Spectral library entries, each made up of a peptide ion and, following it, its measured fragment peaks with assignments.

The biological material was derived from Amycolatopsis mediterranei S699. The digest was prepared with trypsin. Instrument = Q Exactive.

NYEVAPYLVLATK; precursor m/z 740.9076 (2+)
102.055 -> 15 "Imm-E"
120.081 -> 7
129.102 -> 6 "y1-H2O"
136.076 -> 41 "Imm-Y"
175.118 -> 15
233.091 -> 16
250.118 -> 100 "a2"
261.086 -> 18 "b2-NH3"
261.119 -> 5
270.107 -> 7
278.113 -> 91 "b2"
293.111 -> 15 "internal-YE"
319.196 -> 7 "y3"
374.208 -> 22 "internal-PYL"
390.128 -> 19 "b3-NH3"
392.181 -> 5 "internal-YEV"
407.156 -> 88 "b3"
432.283 -> 29 "y4"
473.276 -> 20 "internal-PYLV"
506.221 -> 8 "b4"
531.348 -> 7 "y5"
544.309 -> 9
586.355 -> 6 "internal-PYLVL"
657.395 -> 20 "internal-PYLVLA"
690.362 -> 6
836.421 -> 6
837.435 -> 14
904.547 -> 84 "y8"
957.569 -> 6 "y9-H2O"
965.476 -> 7
966.471 -> 8
975.591 -> 61 "y9"
976.582 -> 17
1074.659 -> 36 "y10"
1079.544 -> 7
1133.632 -> 6
1185.673 -> 5 "y11-H2O"
1203.703 -> 31 "y11"
Certainty: firm, 99%

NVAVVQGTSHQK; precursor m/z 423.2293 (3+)
88.040 -> 10
101.071 -> 12 "Imm-Q"
110.071 -> 12 "Imm-H"
117.102 -> 7
127.086 -> 15
129.102 -> 17 "y1-H2O"
141.102 -> 17
143.118 -> 36 "internal-VA-CO"
147.112 -> 9 "y1"
154.086 -> 10
169.097 -> 16
171.113 -> 33 "internal-VA"
171.148 -> 12
175.119 -> 8
186.123 -> 100 "a2"
187.108 -> 7
207.714 -> 9
214.118 -> 20 "b2"
228.134 -> 15 "internal-VQ"
251.103 -> 7
258.145 -> 7 "y2-NH3"
270.181 -> 9 "internal-VAV"
285.154 -> 9 "b3"
288.192 -> 7
384.194 -> 8 "y7-H2O^2"
384.685 -> 19 "y7-NH3^2"
393.198 -> 7 "y7^2"
412.226 -> 8 "y3"
425.213 -> 7
442.736 -> 12 "y8^2"
499.257 -> 10 "y4"
511.225 -> 8
600.306 -> 7 "y5"
639.316 -> 8 "y6-H2O"
657.331 -> 48 "y6"
712.362 -> 10
767.373 -> 7 "y7-H2O"
768.363 -> 28 "y7-NH3"
785.389 -> 13 "y7"
884.454 -> 23 "y8"
Certainty: firm, 99%

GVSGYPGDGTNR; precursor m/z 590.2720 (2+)
110.071 -> 5
129.102 -> 30 "a2"
136.075 -> 24 "Imm-Y"
145.061 -> 3 "internal-SG"
157.097 -> 10 "b2"
175.119 -> 11 "y1"
178.053 -> 8
199.106 -> 2
209.286 -> 6
210.025 -> 9
216.097 -> 5 "internal-TN"
241.129 -> 3
247.142 -> 12
275.136 -> 8
283.138 -> 6 "b4-H2O"
301.150 -> 5 "b4"
308.123 -> 3 "internal-SGY"
358.669 -> 25 "y7^2"
362.168 -> 7
365.146 -> 9
418.206 -> 6
428.140 -> 5
436.217 -> 14 "a5"
447.228 -> 19 "y4"
449.693 -> 3
464.212 -> 5 "b5"
484.738 -> 5
536.245 -> 3
572.304 -> 5
573.290 -> 8
619.279 -> 11 "y6"
637.291 -> 17
699.301 -> 4 "y7-NH3"
716.331 -> 100 "y7"
718.328 -> 5
736.357 -> 3
843.425 -> 3
907.440 -> 3
936.428 -> 10
1023.440 -> 14 "y10"
Certainty: firm, 99%

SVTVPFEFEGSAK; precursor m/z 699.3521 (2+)
110.071 -> 8
120.081 -> 7 "Imm-F"
129.102 -> 3 "y1-H2O"
136.076 -> 3
147.112 -> 3 "y1"
155.118 -> 2
159.091 -> 8
159.113 -> 36 "a2"
173.128 -> 14
175.119 -> 6
187.108 -> 27 "b2"
201.123 -> 3 "y2-NH3"
217.133 -> 8 "internal-PF-CO"
244.129 -> 3
245.129 -> 7 "internal-PF"
270.144 -> 68 "b3-H2O"
270.177 -> 3
288.155 -> 35 "b3"
341.218 -> 8
362.203 -> 8 "y4"
369.212 -> 18 "b4-H2O"
374.169 -> 7 "internal-PFE"
404.228 -> 3
491.243 -> 8 "y5"
506.242 -> 21 "y9^2"
638.311 -> 10 "y6"
650.276 -> 3 "internal-PFEFE"
707.282 -> 2
749.346 -> 2 "y7-H2O"
766.368 -> 3
767.355 -> 14 "y7"
794.335 -> 2
837.410 -> 3
858.487 -> 2
859.478 -> 6
914.422 -> 12 "y8"
993.477 -> 7
1011.477 -> 100 "y9"
1110.531 -> 6 "y10"
1211.586 -> 10 "y11"
Certainty: firm, 99%

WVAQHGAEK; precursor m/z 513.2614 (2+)
72.081 -> 4 "Imm-V"
84.045 -> 4 "Imm-E-H2O"
84.081 -> 22 "Imm-K-NH3"
86.097 -> 4
110.072 -> 10 "Imm-H"
129.102 -> 25 "y1-H2O"
130.065 -> 18
130.086 -> 21 "y1-NH3"
132.081 -> 6
147.112 -> 21 "y1"
154.087 -> 5
159.091 -> 59 "Imm-W"
159.105 -> 5
170.060 -> 16
175.118 -> 6
186.128 -> 13
187.086 -> 12
207.821 -> 6
207.845 -> 21
213.139 -> 11
241.133 -> 41
258.160 -> 100 "a2"
266.126 -> 4 "internal-QH"
286.156 -> 23 "b2"
337.159 -> 6 "internal-AQH"
370.685 -> 6 "y7^2"
395.166 -> 5 "internal-HGAE"
404.214 -> 21 "y4"
465.217 -> 6
470.269 -> 5
504.747 -> 35 "precursor-NH3^2"
541.271 -> 28 "y5"
594.258 -> 12
652.304 -> 10 "y6-NH3"
662.304 -> 4 "b6-NH3"
705.333 -> 4
733.338 -> 5 "b7-NH3"
740.367 -> 95 "y7"
839.431 -> 27 "y8"
862.380 -> 6 "b8-NH3"
Certainty: firm, 99%